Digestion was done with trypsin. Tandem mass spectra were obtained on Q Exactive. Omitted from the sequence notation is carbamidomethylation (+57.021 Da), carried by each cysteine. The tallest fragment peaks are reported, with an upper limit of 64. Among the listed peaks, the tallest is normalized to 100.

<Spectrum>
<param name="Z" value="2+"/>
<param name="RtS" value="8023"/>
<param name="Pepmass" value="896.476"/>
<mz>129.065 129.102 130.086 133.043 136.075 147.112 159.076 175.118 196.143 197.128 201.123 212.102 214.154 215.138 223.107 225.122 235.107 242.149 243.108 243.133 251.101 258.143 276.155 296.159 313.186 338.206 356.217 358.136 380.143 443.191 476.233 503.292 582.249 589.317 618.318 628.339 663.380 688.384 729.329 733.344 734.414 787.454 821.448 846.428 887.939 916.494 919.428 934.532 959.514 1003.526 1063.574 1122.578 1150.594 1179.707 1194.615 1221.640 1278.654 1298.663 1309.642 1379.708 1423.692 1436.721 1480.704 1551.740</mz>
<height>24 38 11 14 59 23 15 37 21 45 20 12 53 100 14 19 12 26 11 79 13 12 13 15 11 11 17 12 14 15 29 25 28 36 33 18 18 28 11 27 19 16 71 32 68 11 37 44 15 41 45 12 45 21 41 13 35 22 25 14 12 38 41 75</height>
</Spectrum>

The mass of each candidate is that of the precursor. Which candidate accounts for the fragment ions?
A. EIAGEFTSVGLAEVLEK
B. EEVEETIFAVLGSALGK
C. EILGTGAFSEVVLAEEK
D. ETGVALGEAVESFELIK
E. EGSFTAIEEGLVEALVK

Candidate C. Matching the b and y ions to the spectrum gives 4 for A, 1 for B, 15 for C, 3 for D and 1 for E.

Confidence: 99%
Ions assigned:
y1: 147.11
y2: 276.16
y4: 476.23
y5: 589.32
y6: 688.38
y7: 787.45
y8: 916.49
y9: 1003.53
y10: 1150.59
y11: 1221.64
y12: 1278.65
y13: 1379.71
y14: 1436.72
b2: 243.13
b3: 356.22
y1-H2O: 129.10
y1-NH3: 130.09
y2-H2O: 258.14
b2-H2O: 225.12
b3-H2O: 338.21
a2: 215.14
Probable co-eluting peptide: QIAGNDMEISAFELVR (2+), giving y1 175.12, b2 242.15, b3 313.19, y5 663.38, y6 734.41, y7 821.45, y8 934.53, y9 1063.57, y10 1194.62, y11 1309.64, y12 1423.69, y13 1480.70, y14 1551.74